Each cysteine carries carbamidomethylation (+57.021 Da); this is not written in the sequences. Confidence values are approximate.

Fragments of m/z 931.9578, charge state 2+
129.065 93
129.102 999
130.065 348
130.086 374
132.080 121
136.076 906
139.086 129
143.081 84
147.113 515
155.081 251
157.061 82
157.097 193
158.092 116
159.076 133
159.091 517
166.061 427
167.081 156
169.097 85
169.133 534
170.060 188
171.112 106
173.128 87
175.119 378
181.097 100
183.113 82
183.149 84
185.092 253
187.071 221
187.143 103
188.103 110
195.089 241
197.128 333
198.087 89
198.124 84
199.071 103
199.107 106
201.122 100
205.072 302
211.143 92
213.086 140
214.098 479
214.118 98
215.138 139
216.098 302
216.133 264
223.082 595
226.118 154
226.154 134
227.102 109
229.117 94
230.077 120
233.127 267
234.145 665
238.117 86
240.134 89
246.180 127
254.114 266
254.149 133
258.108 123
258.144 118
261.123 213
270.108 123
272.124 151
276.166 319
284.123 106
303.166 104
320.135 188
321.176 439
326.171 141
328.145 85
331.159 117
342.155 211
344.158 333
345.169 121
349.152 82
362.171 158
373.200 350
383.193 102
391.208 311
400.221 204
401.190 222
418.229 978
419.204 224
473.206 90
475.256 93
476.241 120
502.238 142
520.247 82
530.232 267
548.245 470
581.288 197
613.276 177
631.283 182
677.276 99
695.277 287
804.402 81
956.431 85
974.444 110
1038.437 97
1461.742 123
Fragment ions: 147.113 is y1 | 234.145 is y2 | 321.176 is y3 | 418.229 is y4 | 581.288 is y5 | 166.061 is b1 | 223.082 is b2 | 320.135 is b3 | 419.204 is b4 | 548.245 is b5 | 695.277 is b6 | 129.102 is y1-18 | 130.086 is y1-17 | 216.133 is y2-18 | 303.166 is y3-18 | 400.221 is y4-18 | 205.072 is b2-18 | 401.190 is b4-18 | 530.232 is b5-18 | 631.283 is b6-64 | 677.276 is b6-18 | 1038.437 is b9-18 | 195.089 is a2 | 391.208 is a4 | 520.247 is a5 | 254.114 is PSS-18 internal | 254.149 is GPV internal | 272.124 is PSS internal | 326.171 is PVE internal | 344.158 is PYT-18 internal | 362.171 is PYT internal | 383.193 is GPVE internal | 473.206 is PVEM(ox) internal | 475.256 is PYTL internal | 136.076 is immonium Y
Best hit: (fo)-HGPVEM(ox)PYTLLYPSSK
ID confidence: probable
Calculated mass: 1861.8920 Da | Intensity explained: 51% | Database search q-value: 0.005 | Measured neutral mass: 1861.901 Da

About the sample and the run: Peptides were generated by digestion with trypsin. Dissociation method: HCD.